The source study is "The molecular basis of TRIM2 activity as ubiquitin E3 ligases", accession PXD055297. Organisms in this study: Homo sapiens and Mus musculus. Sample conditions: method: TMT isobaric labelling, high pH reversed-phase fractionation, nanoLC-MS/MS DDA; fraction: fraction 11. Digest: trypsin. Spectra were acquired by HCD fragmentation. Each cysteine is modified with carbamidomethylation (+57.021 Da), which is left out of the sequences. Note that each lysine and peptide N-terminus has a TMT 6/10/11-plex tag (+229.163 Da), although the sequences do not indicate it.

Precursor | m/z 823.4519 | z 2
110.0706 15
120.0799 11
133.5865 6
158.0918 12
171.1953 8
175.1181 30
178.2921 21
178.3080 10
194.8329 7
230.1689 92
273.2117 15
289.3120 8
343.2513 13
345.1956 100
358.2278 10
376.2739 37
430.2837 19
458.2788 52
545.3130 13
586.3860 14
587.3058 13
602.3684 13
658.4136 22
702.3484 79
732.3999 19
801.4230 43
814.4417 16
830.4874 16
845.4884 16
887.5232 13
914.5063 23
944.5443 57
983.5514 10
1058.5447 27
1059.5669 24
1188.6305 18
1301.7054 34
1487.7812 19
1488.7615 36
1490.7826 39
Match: DIEDVLSGIQTAR
Assignment confidence: 99%
Chemical formula: C67[13C]4H121N18[15N]O25; Mass error: +0.4 ppm; Intensity explained: 64%; Backbone bonds with an ion: 8 of 12; Protein match: Calcium uptake protein 2, mitochondrial (Micu2, Q8CD10); Measured neutral mass: 1644.889 Da
Fragment ions: b1 at 345.1956, whole tag at 230.1689, b4 at 702.3484, y9 at 944.5443, b2 at 458.2788, b5 at 801.4230, y12 at 1301.7054, y1 at 175.1181, b8 at 1058.5447, y10 at 1059.5669, b6 at 914.5063, y7 at 732.3999, a2 at 430.2837, y11 at 1188.6305, y8 at 845.4884, parent-H2O^2 at 814.4417, y1-NH3 at 158.0918